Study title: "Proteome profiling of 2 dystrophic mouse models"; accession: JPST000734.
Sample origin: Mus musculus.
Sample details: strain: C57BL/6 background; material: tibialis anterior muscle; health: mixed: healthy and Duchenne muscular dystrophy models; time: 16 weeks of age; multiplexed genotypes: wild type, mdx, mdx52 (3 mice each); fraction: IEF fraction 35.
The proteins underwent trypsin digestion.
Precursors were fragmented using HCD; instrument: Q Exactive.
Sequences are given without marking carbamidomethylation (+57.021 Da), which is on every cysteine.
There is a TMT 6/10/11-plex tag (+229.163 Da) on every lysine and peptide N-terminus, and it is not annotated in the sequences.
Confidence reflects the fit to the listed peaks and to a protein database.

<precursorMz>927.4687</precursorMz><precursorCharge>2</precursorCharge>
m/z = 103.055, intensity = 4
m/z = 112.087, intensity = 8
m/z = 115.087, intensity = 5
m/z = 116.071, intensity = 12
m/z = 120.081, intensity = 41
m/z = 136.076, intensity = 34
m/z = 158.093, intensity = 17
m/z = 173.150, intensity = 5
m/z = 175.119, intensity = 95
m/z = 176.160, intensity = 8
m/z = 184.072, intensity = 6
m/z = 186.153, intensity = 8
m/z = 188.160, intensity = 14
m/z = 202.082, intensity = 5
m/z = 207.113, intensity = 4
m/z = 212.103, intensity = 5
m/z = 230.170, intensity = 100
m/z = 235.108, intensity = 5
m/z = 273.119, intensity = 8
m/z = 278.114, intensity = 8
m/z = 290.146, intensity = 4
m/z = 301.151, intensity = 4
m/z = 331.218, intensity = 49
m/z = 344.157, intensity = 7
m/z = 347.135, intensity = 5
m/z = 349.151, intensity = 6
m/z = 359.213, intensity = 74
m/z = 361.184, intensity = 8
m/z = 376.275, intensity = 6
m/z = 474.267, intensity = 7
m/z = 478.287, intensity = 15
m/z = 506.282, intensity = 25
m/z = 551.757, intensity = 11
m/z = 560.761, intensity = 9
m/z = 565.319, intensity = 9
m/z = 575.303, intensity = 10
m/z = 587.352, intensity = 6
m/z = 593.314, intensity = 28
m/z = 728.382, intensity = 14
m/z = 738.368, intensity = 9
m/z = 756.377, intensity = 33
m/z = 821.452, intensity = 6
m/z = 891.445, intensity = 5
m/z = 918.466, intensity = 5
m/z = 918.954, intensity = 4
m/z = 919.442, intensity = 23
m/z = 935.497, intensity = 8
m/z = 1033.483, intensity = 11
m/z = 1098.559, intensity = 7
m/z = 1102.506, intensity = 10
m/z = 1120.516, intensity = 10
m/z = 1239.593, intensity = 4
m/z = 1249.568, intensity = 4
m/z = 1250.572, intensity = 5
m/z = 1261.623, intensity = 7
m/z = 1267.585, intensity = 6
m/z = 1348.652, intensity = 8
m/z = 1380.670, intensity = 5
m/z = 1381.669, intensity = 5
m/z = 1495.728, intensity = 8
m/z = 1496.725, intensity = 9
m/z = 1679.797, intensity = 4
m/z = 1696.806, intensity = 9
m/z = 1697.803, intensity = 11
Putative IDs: {"EFSYYNSFLIADR": 0.99}
Modifications: only the fixed ones; Molecular formula: C84[13C]4H125N18[15N]O25; Calculated monoisotopic mass: 1852.9199 Da; Precursor mass error: +1.6 ppm; Cleavages seen: 12 of 12; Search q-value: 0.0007; From protein: Secernin-3 (Scrn3, Q3TMH2); Position in protein: 148-160
Peak assignments:
mz,ion
112.087,imm R-NH3
120.081,imm F
136.076,imm Y
158.093,y1-NH3
175.119,y1
184.072,internal NS-H2O
202.082,internal NS
207.113,internal FS-CO
230.170,tag ion
235.108,internal FS
273.119,y2-NH3
278.114,internal YN
290.146,y2
331.218,a1
344.157,y3-NH3
349.151,internal NSF
359.213,b1
361.184,y3
474.267,y4
478.287,a2
506.282,b2
565.319,a3
575.303,b3-H2O
587.352,y5
593.314,b3
728.382,a4
738.368,b4-H2O
756.377,b4
821.452,y7
891.445,a5
918.466,precursor-H2O^2
918.954,precursor-NH3^2
919.442,b5
935.497,y8
1033.483,b6
1098.559,y9
1102.506,b7-H2O
1120.516,b7
1239.593,a8
1249.568,b8-H2O
1250.572,b8-H2O iso1
1261.623,y10
1267.585,b8
1348.652,y11
1380.670,b9
1381.669,b9 iso1
1495.728,y12
1496.725,y12 iso1